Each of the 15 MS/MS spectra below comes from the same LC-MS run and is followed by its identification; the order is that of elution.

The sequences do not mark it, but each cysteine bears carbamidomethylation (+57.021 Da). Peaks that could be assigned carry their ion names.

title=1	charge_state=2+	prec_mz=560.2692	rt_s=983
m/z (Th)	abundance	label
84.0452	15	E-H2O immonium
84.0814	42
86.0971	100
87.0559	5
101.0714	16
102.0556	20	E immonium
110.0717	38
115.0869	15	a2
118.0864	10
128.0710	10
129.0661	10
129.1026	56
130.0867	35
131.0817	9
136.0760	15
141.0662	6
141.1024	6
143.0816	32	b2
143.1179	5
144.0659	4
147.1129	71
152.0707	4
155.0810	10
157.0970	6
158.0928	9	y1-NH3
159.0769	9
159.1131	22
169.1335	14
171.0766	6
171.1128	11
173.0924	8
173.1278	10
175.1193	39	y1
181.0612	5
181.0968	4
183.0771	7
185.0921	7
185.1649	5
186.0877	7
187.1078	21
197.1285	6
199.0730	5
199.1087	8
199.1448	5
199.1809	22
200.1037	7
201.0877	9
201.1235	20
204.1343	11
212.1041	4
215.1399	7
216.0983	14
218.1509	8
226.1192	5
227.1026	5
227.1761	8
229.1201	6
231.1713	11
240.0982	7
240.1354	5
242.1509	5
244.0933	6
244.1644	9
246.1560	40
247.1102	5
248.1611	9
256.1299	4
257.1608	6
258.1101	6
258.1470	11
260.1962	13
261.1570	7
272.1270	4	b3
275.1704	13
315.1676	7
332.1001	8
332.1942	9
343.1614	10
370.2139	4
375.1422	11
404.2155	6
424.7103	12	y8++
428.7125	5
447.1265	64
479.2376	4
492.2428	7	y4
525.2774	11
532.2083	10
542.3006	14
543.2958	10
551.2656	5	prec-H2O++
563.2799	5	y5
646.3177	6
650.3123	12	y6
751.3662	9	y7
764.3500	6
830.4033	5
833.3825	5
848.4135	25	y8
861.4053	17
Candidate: AAEPTSATTDR, 90%

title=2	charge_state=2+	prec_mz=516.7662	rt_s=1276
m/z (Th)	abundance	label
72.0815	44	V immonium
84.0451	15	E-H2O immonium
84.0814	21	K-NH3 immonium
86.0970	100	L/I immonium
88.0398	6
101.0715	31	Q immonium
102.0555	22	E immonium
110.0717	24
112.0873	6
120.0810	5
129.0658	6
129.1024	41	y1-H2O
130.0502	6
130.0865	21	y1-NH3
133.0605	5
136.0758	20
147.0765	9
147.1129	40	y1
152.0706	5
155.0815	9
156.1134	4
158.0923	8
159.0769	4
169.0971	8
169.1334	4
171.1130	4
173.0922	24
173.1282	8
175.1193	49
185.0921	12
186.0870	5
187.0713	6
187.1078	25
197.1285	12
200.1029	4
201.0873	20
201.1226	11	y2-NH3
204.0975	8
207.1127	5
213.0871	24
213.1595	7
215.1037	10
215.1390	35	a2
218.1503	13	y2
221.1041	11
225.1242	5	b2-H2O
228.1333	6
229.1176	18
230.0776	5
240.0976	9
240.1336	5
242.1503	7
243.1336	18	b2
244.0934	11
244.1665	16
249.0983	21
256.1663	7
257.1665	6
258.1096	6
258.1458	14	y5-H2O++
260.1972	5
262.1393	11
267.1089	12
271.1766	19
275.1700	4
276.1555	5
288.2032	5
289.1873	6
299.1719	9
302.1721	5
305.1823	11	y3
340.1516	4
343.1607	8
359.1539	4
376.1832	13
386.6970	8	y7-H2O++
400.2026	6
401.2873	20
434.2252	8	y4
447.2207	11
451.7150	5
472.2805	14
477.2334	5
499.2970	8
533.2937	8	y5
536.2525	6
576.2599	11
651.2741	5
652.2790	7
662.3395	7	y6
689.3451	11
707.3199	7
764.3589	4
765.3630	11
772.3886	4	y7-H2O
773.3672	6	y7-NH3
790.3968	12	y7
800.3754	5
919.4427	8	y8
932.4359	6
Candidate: IEQEVESAK, 99%

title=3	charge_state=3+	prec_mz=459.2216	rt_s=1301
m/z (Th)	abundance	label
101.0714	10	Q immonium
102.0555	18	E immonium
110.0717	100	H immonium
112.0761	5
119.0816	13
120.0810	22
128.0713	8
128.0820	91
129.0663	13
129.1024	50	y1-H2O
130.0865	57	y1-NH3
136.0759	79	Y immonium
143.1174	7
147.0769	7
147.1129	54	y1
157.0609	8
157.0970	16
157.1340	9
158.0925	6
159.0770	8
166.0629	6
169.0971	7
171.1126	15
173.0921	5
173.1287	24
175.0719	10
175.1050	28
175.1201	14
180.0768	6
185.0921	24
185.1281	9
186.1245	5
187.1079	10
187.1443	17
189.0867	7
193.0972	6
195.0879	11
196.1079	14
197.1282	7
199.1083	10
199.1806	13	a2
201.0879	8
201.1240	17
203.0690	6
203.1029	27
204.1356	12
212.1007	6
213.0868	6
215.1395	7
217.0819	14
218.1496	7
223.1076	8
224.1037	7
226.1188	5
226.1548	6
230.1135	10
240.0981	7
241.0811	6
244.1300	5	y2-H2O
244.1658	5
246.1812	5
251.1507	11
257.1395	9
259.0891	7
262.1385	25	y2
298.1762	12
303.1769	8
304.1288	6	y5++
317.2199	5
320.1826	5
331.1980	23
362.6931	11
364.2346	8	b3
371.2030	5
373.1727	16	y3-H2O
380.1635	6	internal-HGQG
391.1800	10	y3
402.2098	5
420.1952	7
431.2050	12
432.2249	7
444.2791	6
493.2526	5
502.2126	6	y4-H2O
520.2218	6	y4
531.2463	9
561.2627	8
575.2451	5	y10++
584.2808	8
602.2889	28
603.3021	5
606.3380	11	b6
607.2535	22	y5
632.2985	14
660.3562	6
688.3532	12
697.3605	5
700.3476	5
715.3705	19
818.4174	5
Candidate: IIHGQGYSEEDK, 99%

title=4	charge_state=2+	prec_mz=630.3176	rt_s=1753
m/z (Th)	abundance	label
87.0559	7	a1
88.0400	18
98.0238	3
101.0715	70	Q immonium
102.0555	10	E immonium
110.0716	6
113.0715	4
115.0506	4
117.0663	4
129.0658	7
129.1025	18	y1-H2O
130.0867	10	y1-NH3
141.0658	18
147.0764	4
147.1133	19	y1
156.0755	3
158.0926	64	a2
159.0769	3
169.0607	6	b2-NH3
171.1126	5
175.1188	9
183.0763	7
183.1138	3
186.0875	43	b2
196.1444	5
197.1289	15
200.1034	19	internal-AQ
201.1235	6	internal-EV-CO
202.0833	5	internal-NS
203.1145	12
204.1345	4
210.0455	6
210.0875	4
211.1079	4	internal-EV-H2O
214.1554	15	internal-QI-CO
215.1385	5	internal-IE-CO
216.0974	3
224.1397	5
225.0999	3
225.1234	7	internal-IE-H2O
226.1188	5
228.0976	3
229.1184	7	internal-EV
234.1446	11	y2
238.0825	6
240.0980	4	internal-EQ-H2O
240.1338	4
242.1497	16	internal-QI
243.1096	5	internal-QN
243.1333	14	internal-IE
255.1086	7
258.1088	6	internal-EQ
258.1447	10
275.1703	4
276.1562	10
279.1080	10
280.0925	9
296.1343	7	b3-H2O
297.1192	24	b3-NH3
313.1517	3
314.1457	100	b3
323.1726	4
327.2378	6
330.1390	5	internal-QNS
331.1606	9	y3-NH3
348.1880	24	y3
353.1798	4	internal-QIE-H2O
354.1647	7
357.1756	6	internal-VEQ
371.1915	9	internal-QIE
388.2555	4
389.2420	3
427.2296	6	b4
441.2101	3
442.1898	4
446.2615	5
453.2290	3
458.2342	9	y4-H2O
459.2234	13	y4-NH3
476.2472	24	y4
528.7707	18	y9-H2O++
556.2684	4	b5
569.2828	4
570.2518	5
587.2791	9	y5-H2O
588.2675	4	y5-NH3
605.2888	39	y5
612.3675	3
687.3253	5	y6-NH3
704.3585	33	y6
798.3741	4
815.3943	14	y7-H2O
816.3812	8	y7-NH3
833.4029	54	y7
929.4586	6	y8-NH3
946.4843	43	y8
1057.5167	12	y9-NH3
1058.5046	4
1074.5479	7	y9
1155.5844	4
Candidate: NAQIEVEQNSK, 99%

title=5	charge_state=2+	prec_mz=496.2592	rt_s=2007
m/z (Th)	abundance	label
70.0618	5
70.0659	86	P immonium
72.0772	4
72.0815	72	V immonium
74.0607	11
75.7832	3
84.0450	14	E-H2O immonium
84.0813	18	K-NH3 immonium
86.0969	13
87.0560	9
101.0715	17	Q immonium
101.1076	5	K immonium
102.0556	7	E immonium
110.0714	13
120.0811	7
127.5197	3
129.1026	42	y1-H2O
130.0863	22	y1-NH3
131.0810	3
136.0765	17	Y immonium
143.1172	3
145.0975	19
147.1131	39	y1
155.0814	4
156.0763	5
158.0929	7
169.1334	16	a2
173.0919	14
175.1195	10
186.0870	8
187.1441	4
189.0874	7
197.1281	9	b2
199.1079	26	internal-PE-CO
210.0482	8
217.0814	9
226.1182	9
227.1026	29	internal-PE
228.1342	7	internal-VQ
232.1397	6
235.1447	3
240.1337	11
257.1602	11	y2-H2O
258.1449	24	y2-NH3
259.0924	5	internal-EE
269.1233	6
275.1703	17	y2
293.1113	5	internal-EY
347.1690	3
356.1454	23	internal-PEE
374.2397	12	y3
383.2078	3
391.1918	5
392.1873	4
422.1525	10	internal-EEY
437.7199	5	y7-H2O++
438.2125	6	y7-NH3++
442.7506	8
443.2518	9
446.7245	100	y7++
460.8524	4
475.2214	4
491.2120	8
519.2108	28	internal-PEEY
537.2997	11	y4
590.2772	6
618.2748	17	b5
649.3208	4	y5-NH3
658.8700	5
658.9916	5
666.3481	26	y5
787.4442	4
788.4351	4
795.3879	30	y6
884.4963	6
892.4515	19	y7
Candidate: VPEEYVQK, 99%

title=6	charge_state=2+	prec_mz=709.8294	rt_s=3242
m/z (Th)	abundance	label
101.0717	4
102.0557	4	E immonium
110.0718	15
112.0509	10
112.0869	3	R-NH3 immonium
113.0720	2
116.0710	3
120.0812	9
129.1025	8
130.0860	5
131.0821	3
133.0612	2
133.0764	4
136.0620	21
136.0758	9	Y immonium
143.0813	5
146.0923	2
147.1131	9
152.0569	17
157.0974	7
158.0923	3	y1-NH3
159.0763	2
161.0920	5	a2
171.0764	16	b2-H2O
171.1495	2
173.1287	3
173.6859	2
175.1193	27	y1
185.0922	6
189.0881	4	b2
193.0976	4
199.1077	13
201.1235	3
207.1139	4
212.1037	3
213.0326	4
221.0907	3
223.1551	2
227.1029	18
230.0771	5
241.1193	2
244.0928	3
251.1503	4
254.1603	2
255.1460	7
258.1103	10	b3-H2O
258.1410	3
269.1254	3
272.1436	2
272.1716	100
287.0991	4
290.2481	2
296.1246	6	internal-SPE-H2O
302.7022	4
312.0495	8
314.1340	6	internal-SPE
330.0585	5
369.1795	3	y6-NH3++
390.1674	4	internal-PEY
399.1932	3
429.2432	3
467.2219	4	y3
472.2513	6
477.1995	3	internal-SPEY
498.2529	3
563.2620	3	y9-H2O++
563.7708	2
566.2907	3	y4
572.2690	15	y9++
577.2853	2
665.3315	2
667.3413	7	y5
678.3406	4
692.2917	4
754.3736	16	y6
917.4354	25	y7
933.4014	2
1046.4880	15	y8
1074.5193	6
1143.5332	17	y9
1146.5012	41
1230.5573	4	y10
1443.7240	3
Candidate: STSPEYSTVYER, 99%

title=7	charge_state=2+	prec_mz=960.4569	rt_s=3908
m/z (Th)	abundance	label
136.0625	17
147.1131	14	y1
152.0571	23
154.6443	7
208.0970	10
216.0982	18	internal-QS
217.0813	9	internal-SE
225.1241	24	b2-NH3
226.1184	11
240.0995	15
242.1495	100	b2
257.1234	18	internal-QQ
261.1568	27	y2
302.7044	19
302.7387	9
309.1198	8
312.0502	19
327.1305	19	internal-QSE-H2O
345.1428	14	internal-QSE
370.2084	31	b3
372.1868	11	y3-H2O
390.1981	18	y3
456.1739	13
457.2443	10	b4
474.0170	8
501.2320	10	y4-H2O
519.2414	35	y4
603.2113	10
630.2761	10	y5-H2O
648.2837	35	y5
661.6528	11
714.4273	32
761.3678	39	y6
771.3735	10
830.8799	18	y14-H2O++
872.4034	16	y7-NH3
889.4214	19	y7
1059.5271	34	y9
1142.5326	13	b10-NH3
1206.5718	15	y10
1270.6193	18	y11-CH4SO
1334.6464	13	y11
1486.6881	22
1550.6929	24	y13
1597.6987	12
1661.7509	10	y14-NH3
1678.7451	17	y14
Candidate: LQQSEQM[+15.9949]VAQLEEENK, 99%

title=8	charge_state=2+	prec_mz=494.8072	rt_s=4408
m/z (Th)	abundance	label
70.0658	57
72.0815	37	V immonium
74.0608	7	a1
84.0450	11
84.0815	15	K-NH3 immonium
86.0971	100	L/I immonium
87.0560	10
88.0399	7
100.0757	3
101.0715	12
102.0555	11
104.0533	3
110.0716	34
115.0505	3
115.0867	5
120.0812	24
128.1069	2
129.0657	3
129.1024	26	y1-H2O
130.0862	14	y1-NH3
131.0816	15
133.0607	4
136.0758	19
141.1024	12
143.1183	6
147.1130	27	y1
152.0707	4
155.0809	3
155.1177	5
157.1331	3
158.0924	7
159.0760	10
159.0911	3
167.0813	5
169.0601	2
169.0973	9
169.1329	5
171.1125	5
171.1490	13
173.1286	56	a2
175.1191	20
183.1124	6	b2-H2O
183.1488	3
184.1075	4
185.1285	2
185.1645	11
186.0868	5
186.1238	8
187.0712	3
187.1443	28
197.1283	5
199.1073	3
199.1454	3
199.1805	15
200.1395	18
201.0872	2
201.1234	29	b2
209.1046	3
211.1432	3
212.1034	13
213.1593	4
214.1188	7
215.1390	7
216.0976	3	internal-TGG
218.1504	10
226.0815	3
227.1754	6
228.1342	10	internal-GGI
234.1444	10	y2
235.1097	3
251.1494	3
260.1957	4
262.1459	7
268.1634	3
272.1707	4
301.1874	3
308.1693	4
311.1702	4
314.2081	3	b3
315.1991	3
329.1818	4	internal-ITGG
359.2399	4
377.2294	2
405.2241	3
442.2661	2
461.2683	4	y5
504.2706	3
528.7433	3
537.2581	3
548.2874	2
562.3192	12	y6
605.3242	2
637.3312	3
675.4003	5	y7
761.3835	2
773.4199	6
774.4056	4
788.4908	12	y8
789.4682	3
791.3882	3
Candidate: TVLITGGISK, 99%

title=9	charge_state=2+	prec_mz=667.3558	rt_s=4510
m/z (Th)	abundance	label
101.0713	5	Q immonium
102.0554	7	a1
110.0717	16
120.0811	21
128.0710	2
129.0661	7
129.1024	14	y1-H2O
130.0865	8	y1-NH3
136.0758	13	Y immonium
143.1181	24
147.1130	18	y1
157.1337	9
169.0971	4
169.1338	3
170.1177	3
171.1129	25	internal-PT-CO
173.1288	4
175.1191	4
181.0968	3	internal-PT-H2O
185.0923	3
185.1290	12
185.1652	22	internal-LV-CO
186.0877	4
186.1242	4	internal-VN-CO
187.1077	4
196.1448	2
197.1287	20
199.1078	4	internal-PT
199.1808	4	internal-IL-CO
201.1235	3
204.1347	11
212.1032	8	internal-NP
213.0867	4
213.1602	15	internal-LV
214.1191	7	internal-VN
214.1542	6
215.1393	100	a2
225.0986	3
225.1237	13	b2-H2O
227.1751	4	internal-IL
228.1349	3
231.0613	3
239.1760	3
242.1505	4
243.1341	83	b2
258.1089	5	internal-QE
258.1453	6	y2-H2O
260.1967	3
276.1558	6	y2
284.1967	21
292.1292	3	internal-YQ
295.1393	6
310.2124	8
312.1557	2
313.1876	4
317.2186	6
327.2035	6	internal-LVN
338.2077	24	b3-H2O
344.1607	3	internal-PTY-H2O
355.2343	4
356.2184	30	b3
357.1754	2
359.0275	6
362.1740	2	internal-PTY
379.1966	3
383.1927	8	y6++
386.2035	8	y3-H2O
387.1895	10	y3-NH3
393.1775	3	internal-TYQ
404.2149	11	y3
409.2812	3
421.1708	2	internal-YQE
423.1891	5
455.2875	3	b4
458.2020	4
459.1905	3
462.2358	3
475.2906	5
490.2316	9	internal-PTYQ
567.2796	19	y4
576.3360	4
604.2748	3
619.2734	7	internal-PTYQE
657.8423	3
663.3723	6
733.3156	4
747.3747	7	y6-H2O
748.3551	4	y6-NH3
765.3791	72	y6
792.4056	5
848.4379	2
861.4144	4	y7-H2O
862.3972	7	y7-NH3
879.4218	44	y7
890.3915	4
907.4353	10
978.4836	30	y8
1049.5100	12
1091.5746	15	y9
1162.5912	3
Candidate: EILVNPTYQEK, 99%

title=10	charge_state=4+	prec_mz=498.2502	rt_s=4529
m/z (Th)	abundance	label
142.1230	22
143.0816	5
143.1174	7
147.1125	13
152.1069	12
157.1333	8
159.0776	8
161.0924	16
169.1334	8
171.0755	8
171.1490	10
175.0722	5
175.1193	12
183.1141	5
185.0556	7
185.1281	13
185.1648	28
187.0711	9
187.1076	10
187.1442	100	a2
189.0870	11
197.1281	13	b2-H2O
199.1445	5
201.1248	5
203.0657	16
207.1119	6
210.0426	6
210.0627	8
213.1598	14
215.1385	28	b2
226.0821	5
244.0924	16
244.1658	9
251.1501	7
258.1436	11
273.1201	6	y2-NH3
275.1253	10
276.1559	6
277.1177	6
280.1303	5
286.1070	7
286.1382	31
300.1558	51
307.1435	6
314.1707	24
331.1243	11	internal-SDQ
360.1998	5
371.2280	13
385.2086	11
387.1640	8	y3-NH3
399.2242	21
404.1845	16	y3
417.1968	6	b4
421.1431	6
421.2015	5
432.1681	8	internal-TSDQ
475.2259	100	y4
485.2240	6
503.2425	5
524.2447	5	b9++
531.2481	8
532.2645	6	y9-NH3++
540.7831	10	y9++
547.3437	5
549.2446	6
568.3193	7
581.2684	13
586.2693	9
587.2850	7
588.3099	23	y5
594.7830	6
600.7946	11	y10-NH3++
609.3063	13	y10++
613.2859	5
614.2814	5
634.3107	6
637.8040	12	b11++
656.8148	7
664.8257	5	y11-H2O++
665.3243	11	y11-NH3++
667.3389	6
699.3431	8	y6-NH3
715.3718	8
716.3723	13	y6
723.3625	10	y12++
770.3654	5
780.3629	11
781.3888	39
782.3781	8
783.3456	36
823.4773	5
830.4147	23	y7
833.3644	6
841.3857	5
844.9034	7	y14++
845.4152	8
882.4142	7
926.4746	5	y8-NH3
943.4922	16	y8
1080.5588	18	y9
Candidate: LTSDQVEHHLNQIANRD, 99%

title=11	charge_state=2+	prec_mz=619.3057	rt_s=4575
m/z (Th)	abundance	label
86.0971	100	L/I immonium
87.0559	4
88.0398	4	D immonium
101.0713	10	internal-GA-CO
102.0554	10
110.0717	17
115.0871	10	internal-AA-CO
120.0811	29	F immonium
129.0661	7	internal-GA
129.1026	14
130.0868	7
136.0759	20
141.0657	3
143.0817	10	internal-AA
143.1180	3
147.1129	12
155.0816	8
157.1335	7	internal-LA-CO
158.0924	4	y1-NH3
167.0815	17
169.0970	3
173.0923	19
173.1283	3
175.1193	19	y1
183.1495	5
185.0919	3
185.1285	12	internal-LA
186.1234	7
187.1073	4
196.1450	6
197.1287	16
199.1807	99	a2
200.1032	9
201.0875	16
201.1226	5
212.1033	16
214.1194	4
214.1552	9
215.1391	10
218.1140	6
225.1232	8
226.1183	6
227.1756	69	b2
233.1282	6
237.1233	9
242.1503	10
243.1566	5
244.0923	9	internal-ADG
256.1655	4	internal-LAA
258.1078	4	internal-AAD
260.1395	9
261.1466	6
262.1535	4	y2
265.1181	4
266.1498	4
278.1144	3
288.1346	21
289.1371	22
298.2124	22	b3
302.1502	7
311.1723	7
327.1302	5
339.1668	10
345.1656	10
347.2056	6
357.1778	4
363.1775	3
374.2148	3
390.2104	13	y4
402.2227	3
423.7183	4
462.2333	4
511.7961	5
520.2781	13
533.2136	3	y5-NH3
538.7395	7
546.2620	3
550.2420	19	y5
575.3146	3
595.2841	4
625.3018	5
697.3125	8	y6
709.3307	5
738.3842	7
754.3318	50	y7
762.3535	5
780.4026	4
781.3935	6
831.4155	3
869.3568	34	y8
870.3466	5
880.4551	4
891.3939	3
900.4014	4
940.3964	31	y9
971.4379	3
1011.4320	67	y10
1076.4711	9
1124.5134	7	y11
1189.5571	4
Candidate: LLAADGFCGASR, 99%

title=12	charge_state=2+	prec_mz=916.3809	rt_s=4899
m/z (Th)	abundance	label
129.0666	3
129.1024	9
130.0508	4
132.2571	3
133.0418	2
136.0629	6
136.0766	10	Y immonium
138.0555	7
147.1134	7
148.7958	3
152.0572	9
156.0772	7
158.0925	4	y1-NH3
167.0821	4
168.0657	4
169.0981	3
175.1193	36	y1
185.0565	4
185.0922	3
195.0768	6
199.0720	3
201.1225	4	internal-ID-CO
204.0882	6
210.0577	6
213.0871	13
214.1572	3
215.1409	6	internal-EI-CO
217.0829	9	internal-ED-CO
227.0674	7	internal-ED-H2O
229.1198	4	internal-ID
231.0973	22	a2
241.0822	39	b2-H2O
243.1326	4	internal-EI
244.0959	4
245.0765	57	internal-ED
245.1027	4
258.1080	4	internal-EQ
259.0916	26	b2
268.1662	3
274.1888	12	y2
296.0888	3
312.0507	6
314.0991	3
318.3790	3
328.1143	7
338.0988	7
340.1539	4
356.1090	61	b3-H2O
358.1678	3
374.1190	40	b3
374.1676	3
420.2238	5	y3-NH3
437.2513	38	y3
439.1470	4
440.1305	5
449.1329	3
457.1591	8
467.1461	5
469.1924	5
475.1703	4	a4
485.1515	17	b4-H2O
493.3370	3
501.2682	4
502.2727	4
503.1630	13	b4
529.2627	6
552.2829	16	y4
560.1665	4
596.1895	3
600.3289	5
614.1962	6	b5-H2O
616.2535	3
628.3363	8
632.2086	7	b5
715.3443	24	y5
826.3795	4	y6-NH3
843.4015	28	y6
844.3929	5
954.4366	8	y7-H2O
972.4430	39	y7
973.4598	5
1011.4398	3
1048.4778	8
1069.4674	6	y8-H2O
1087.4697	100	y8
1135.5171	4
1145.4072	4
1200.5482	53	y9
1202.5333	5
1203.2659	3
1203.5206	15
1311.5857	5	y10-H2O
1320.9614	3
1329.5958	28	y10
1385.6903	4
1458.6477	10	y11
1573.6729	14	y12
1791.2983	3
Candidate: EEDEEIDEQYDYVR, 99%

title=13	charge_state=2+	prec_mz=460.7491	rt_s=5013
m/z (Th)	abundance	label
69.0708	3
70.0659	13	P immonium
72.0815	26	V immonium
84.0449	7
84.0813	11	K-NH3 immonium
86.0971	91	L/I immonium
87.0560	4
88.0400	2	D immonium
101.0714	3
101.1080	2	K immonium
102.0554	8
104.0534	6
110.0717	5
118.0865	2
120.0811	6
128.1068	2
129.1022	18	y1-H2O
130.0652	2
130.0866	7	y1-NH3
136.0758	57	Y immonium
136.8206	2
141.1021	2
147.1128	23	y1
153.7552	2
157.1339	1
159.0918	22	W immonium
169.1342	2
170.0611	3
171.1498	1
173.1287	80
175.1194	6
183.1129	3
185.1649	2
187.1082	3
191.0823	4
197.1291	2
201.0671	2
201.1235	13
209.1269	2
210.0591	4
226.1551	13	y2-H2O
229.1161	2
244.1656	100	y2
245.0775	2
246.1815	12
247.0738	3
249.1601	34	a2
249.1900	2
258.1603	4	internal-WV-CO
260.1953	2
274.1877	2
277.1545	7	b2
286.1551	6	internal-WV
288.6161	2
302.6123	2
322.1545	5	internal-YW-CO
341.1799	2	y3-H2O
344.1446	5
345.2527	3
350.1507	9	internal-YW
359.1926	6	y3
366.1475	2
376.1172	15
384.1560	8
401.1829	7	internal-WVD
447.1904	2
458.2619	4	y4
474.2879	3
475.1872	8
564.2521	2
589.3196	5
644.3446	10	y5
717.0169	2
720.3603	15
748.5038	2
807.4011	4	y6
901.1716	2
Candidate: IYWVDPK, 99%

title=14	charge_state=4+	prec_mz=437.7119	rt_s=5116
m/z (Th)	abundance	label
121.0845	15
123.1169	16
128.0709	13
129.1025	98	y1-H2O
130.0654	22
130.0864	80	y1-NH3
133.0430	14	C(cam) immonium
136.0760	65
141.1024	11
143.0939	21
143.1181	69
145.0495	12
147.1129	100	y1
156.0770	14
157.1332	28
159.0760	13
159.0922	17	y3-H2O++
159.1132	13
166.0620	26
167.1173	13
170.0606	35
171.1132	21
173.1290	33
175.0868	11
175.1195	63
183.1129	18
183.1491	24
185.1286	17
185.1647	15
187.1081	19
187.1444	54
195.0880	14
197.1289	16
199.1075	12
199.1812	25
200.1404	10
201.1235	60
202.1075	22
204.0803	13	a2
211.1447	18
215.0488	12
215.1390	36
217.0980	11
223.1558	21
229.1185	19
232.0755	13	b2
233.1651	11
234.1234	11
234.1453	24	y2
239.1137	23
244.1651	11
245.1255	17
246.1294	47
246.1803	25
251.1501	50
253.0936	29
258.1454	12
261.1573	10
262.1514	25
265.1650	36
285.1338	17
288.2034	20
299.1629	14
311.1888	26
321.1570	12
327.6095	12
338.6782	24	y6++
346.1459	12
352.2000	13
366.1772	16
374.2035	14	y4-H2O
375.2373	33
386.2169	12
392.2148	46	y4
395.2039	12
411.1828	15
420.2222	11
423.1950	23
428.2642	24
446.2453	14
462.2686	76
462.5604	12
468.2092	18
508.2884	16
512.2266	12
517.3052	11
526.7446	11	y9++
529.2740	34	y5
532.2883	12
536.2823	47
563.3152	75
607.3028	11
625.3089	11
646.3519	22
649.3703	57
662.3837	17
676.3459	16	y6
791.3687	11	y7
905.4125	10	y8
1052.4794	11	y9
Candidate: ACLHTLFNDFHGTSK, 99%

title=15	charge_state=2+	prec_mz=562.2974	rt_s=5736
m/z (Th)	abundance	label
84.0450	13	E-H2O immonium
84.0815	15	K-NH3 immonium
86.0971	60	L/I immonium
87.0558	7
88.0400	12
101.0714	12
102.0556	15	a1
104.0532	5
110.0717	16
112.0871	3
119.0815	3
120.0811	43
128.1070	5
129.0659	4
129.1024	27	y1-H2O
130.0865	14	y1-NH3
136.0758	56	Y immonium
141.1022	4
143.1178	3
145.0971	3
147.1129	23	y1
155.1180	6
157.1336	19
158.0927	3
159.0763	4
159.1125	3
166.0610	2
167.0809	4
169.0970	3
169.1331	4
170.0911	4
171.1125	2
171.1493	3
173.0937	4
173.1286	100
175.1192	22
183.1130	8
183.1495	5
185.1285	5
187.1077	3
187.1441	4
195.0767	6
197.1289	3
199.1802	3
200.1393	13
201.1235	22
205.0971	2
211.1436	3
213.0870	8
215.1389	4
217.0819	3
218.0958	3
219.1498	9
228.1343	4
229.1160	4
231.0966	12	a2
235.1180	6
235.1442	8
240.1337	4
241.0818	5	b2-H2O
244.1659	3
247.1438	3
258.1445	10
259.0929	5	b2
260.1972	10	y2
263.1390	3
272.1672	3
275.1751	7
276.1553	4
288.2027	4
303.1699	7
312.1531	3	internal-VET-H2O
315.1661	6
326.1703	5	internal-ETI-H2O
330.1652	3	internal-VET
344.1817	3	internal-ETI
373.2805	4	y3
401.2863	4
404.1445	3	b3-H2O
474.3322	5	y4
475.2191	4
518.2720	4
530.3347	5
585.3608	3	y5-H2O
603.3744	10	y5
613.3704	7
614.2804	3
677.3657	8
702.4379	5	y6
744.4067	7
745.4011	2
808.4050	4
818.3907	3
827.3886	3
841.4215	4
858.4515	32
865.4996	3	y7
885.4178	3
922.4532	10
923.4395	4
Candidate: EEYVETILK, 99%

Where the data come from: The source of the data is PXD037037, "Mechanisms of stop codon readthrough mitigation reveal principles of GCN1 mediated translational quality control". Organisms in this study: Caenorhabditis elegans and Homo sapiens. Proteins were proteolysed with trypsin. Fragmentation: HCD; instrument: Q Exactive HF.